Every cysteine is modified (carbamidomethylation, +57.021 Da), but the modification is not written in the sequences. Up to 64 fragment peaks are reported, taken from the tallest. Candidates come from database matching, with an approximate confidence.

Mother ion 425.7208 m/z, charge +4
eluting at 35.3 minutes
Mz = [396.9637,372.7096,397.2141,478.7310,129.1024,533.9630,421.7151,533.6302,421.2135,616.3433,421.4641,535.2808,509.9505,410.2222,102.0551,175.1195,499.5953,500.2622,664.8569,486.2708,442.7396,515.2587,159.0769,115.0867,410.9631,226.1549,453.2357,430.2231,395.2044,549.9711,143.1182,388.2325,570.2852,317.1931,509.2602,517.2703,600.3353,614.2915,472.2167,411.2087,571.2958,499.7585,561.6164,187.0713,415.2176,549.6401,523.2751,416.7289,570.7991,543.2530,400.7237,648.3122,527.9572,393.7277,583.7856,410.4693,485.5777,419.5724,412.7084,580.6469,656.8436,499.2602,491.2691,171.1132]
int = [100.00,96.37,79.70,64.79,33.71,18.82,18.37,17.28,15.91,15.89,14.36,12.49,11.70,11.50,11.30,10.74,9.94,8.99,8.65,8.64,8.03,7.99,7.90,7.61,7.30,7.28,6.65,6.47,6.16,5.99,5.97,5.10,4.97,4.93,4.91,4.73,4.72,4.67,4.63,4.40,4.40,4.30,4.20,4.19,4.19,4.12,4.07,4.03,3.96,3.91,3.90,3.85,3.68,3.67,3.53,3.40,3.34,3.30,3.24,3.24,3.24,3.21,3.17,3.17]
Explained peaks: y1 (175.12), y3 (317.19), y4 (388.23), y5 (517.27), y7^2 (372.71), y8^2 (430.22), y12^3 (410.22), y13^3 (453.24), y15^4 (396.96), b2 (187.07), b4 (472.22), b5 (543.25), b6 (614.29), b8^2 (421.21), b9^2 (478.73), b11^3 (395.20), b14^3 (485.58), b15^3 (509.26), y5-18 (499.26), y8-17^2 (421.72), y9-17^2 (499.76), y10-17^2 (535.28), y11-17^2 (570.80), b8-17^2 (412.71), b11-17^2 (583.79), b12-17^2 (648.31), a2 (159.08), a5 (515.26), prec-17^4 (421.46), imm E (102.06), y15^4 isotope (397.21), y11-17^2 isotope (571.30)
Candidate: DAREAAARDAREAAAR
Match probability: 0.99
Lower-ranked matches: -
Mods: none | Elemental formula: C66H114N28O25 | Error: +1.8 ppm | Cleavages seen: 13 of 15 | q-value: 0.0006 | Observed mass: 1698.854 Da | Order not shown by the fragments: A7-R8, A10-R11

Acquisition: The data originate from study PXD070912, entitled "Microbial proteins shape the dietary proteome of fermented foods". Experimental condition: material: tempeh; extract: SDS lysate, S-Trap tryptic peptides. The digesting enzyme was trypsin. MS/MS on Orbitrap Exploris 480, fragmentation by HCD.